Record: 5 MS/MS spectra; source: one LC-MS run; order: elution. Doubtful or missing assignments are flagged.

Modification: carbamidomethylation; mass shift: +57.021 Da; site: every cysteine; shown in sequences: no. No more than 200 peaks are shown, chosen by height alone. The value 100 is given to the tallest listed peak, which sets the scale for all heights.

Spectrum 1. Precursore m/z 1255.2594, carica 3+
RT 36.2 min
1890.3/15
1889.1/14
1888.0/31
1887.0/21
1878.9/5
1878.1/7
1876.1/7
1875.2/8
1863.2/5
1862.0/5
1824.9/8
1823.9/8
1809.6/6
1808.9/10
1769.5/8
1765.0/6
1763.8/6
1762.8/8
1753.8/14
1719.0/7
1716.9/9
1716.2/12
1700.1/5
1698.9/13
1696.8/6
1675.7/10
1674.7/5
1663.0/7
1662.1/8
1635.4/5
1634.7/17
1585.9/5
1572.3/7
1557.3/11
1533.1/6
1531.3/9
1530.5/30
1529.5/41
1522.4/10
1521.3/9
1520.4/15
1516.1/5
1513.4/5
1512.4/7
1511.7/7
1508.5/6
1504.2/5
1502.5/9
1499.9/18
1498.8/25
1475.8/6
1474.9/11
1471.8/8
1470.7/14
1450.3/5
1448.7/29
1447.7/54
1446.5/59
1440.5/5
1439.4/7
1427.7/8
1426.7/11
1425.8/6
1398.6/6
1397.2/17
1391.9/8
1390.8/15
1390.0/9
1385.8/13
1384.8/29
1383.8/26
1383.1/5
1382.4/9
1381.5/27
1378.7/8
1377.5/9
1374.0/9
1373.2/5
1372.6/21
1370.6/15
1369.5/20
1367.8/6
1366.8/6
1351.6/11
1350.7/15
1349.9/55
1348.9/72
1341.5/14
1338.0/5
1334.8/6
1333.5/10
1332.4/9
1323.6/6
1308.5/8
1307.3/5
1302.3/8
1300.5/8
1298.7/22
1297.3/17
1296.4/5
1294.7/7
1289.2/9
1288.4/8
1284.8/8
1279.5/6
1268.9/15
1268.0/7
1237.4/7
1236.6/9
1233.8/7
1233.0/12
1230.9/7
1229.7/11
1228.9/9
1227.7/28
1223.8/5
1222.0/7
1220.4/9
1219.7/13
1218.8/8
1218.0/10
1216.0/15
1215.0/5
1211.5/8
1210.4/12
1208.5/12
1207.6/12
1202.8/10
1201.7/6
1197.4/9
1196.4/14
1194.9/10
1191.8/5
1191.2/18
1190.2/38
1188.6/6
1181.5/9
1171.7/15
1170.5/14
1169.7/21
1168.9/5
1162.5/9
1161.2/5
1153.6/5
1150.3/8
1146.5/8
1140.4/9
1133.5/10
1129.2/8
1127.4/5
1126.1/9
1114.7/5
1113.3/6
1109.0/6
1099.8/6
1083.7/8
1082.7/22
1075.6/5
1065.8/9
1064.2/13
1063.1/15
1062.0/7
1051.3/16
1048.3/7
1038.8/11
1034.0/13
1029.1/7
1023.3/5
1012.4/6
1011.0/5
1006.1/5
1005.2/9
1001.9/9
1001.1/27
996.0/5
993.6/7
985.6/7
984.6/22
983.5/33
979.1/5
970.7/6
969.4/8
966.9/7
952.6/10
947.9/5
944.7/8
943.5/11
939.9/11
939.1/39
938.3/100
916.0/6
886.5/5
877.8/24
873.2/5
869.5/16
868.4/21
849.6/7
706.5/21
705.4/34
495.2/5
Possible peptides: {"QVVMELLREEGVDYTDMGPETAESVDYPIYGQK picked at isotope +2": 0.80, "Q[Deamidated]VVMELLREEGVDYTDMGPETAESVDYPIYGQK picked at isotope +1": 0.15}
Either deamidation, or the instrument picked a heavier isotope.
Marked peaks (best match):
1529.5	b(27)++
1190.2	y(21)++
705.4	y(6)
983.5	y(8)
1227.7	b(10)
1383.8	b(12)
1498.8	b(13)
877.8	y(16)++
984.6	y(8) isotope
1298.7	y(11)
1082.7	y(9)
1169.7	y(10)
868.4	y(7)
1499.9	b(13) isotope
1397.2	y(25)++
1297.3	b(23)++
1051.3	y(19)++
1520.4	b(27)-H2O++
1170.5	y(10) isotope
1753.8	y(16)
1470.7	y(13)
952.6	b(8)-NH3
1228.9	b(10) isotope
1005.2	b(17)++
1284.8	b(11)
1083.7	y(9) isotope
1471.8	y(13) isotope
1878.1	b(16)
1696.8	y(15)
1878.9	b(16) isotope
495.2	y(4)

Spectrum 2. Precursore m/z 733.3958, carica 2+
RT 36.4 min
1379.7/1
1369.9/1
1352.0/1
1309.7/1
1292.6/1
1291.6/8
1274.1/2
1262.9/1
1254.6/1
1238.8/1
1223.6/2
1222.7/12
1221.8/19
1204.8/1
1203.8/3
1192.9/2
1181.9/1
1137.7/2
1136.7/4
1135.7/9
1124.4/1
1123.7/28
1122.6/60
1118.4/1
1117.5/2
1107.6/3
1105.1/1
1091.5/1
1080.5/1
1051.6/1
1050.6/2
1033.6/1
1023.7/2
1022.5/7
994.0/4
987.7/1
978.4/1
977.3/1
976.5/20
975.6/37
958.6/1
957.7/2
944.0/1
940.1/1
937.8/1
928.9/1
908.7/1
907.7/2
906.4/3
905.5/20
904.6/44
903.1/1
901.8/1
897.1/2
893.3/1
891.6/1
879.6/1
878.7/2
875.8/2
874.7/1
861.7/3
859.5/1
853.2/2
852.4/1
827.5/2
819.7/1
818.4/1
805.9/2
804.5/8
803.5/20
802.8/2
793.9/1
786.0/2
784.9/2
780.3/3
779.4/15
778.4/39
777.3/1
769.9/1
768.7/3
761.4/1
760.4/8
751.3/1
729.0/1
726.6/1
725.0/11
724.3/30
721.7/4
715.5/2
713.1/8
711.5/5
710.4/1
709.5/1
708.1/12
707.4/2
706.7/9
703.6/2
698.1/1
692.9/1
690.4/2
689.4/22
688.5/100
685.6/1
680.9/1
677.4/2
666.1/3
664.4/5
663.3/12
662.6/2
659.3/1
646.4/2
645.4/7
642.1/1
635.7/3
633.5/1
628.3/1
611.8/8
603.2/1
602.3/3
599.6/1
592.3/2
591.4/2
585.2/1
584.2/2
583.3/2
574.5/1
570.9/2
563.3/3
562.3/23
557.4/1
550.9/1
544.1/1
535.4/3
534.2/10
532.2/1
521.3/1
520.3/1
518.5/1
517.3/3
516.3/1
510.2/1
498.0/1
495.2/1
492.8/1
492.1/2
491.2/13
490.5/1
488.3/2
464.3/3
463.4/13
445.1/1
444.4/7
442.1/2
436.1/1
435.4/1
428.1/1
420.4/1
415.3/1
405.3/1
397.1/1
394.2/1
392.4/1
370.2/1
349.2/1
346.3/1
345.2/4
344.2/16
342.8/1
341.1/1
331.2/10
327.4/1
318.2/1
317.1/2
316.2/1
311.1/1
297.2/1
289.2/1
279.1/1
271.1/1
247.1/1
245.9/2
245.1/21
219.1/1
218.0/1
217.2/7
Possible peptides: {"PFVFATDPFIGVR": 0.99}
Marked peaks:
688.5	y(6)
1122.6	y(10)
904.6	y(8)
778.4	b(7)
975.6	y(9)
724.3	p-H2O++
1123.7	y(10) isotope
562.3	b(5)
689.4	y(6) isotope
245.1	b(2)
905.5	y(8) isotope
803.5	y(7)
976.5	y(9) isotope
1221.8	y(11)
344.2	b(3)
779.4	b(7) isotope
491.2	b(4)
463.4	a(4)
1222.7	y(11) isotope
663.3	b(6)
534.2	a(5)
331.2	y(3)
1135.7	b(10)
804.5	y(7) isotope
760.4	b(7)-H2O
1291.6	b(12)
217.2	a(2)
645.4	b(6)-H2O
444.4	y(4)
1022.5	b(9)
664.4	b(6) isotope
1136.7	b(10) isotope
563.3	b(5) isotope
1203.8	y(11)-H2O
1107.6	a(10)
646.4	b(6)-H2O isotope
591.4	y(5)
492.1	b(4) isotope
761.4	b(7)-H2O isotope
1292.6	b(12) isotope
1204.8	y(11)-H2O isotope

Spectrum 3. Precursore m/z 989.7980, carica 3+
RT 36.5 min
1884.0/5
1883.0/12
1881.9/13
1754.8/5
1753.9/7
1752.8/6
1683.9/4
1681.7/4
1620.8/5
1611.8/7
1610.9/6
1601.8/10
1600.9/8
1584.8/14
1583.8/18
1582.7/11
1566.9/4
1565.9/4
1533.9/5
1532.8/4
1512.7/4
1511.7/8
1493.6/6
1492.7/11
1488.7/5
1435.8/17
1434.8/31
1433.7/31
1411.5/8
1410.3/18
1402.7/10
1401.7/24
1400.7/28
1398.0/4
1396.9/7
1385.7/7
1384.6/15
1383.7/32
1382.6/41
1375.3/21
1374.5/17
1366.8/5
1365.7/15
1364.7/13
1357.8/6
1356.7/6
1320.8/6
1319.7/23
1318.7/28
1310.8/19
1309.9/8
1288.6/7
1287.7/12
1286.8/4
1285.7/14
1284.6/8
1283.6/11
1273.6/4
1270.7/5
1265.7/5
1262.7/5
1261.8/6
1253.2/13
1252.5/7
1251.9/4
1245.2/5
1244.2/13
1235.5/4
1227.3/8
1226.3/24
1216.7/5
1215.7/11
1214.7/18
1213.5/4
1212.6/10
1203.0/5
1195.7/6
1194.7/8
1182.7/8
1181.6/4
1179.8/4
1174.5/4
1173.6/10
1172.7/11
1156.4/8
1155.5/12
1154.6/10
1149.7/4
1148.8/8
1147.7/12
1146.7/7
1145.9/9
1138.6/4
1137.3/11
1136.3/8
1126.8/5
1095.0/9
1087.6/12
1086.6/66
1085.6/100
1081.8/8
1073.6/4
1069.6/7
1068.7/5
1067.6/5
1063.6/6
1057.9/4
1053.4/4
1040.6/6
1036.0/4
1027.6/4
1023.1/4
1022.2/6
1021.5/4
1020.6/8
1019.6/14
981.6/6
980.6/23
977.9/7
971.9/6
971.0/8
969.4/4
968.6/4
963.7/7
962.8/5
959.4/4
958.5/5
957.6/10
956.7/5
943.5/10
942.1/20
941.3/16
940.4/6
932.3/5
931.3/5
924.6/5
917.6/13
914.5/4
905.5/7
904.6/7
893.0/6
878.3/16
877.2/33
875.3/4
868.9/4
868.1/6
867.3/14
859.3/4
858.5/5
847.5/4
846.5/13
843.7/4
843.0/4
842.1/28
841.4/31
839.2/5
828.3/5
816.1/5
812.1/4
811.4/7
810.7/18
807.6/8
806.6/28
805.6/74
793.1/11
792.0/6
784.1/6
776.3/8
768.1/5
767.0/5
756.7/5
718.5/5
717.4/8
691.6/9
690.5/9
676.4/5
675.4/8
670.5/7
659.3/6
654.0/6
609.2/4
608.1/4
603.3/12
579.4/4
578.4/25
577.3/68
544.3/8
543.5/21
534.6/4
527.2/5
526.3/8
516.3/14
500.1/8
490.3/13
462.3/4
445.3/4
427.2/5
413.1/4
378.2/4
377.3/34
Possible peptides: {"SASAYETEELMAVEVAAEPAAENSPMLR picked at isotope +1": 0.99}
Marked peaks:
1085.6	y(10)
805.6	b(15)++
1086.6	y(10) isotope
1382.6	b(13)
877.2	b(17)++
1383.7	b(13) isotope
841.4	b(16)++
1226.3	b(24)++
543.5	y(10)++
1214.7	y(11)
941.3	b(18)++
516.3	y(4)
1285.7	y(12)
846.5	y(7)
1244.2	y(23)++
1364.7	b(13)-H2O
1881.9	b(18)
917.6	y(8)
603.3	y(5)
1883.0	b(18) isotope
1283.6	b(12)
793.1	y(15)++
1215.7	y(11) isotope
943.5	y(18)++
1212.6	b(11)
1511.7	b(14)
717.4	y(6)
1284.6	b(12) isotope
1753.9	b(17) isotope
1356.7	y(13)
1357.8	y(13) isotope
1752.8	b(17)
839.2	b(8)
1213.5	b(11) isotope
1286.8	y(12) isotope
847.5	y(7) isotope
1512.7	b(14) isotope
1681.7	b(16)
1683.9	y(16)
609.2	b(6)

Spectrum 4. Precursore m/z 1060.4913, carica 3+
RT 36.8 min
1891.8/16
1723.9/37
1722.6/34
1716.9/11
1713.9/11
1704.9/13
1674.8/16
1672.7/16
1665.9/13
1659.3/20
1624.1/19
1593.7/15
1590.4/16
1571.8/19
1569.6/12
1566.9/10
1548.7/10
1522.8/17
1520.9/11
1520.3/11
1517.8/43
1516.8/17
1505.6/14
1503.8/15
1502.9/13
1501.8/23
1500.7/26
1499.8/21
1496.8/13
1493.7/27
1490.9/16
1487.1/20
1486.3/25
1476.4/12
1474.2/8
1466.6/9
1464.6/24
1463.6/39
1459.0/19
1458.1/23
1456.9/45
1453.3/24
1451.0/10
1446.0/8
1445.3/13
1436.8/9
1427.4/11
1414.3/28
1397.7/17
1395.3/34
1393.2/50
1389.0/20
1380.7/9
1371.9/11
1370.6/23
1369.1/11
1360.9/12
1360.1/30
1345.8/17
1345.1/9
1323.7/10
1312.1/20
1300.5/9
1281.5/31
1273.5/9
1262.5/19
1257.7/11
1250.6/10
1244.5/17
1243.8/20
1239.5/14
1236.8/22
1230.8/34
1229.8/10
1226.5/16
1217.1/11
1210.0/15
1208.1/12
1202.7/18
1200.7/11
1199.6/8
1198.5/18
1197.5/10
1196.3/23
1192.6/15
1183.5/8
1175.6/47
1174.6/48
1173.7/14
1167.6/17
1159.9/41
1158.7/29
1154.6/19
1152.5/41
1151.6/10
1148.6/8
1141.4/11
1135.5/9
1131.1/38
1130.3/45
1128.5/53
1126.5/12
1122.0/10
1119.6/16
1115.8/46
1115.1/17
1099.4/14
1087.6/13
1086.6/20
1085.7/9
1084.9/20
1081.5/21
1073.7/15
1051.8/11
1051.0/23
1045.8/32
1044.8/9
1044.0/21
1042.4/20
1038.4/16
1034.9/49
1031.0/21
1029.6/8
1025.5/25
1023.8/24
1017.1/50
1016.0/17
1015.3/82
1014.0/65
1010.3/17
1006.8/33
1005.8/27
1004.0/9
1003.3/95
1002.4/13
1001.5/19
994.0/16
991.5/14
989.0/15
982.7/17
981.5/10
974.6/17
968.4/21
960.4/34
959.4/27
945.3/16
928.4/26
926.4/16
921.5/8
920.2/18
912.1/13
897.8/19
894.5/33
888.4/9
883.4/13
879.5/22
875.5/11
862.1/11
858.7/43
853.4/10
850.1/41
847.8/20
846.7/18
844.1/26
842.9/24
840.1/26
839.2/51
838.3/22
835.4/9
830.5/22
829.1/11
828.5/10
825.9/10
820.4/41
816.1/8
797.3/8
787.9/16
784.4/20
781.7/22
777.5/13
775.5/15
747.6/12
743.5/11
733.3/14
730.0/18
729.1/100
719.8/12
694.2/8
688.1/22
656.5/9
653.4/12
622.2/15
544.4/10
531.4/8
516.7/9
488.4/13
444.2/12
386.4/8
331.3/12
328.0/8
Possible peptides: {"IEEGCETEILSMAGSDPEAVNAEMVINAAK picked at isotope +1": 0.90}
Marked peaks:
729.1	y(14)++
1003.3	y(20)++
1174.6	b(10)
1456.9	y(14)
858.7	y(17)++
1152.5	b(22)++
1159.9	y(11)
1463.6	b(13)
1230.8	y(12)
1722.6	b(16)
1464.6	b(13) isotope
1389.0	b(26)++
1571.8	y(15)
1516.8	b(29)++
875.5	y(8)
1217.1	b(23)++
862.1	b(16)++
1446.0	b(27)++

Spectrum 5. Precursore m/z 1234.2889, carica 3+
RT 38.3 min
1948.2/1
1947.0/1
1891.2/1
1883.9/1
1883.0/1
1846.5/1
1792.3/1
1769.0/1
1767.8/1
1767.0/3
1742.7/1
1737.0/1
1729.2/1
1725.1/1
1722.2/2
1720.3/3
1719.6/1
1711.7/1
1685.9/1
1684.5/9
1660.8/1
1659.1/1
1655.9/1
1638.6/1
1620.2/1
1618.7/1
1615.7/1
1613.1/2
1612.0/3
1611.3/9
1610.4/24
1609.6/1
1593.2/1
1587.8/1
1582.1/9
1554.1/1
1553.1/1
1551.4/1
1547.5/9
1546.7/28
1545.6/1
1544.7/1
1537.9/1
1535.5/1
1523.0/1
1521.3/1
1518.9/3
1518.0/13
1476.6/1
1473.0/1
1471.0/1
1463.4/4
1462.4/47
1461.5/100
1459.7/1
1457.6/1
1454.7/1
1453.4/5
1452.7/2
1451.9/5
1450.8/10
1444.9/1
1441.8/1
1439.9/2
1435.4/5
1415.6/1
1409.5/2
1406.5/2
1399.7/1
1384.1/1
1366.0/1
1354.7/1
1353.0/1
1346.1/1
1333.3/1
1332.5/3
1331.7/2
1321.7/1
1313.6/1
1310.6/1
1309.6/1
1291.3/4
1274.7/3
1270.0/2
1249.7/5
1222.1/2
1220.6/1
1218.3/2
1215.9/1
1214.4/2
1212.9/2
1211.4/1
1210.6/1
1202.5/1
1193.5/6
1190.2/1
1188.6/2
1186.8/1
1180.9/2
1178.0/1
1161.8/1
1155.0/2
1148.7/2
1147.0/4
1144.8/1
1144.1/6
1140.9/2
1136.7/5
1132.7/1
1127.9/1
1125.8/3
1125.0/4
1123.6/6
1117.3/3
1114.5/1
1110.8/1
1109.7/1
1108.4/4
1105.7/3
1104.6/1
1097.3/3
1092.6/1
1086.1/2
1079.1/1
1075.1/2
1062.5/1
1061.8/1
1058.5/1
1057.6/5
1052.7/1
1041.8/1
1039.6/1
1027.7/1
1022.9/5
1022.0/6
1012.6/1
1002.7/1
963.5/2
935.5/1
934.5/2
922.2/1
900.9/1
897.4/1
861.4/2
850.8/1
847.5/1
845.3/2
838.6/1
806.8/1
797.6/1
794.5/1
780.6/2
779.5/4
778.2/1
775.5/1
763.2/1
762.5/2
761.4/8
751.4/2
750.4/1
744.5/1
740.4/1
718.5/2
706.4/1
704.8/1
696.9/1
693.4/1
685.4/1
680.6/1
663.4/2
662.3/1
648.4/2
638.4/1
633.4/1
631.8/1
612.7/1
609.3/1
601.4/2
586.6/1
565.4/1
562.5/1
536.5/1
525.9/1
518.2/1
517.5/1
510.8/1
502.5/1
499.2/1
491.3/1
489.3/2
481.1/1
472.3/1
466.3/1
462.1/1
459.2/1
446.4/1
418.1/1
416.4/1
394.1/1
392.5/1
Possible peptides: {"YVAFGAGLPYYIVATAPSMDGYASN[Deamidated]VSPLVHNNLK": 0.35, "YVAFGAGLPYYIVATAPSMDGYASNVSPLVHNNLK picked at isotope +1": 0.20, "YVAFGAGLPYYIVATAPSMDGYASNVSPLVHN[Deamidated]NLK": 0.15, "YVAFGAGLPYYIVATAPSMDGYASNVSPLVHNN[Deamidated]LK": 0.15}
Either deamidation, or the instrument picked a heavier isotope.
Marked peaks (best match):
1461.5	y(27)++
1546.7	y(29)++
1610.4	y(31)++
1518.0	y(28)++
1582.1	y(30)++
1684.5	y(32)++
761.4	b(8)-H2O
1144.1	y(22)++
1193.5	y(23)++
1147.0	y(33)+++
779.5	b(8)
1291.3	b(25)++
934.5	y(8)
780.6	b(8) isotope
762.5	b(8)-H2O isotope
935.5	y(8) isotope

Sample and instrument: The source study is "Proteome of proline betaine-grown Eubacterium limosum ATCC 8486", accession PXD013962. Sample organism: Eubacterium limosum. Anaerobic cultures harvested at OD600 0.45; cryogrinding, RIPA and urea/thiourea lysis, TCA precipitation, trypsin digestion; 2D LC (high-pH C18, 8 fractions, then low-pH C18) on Orbitrap Fusion with CID/ETD ion-trap MS2. Sample details: strain: ATCC 8486; material: cells; medium: defined medium with 50 mM proline betaine; treatment: growth substrate proline betaine. Protease used: trypsin. Data acquired on Orbitrap Fusion. Fragments were measured at unit resolution, so match them within 0.5 m/z.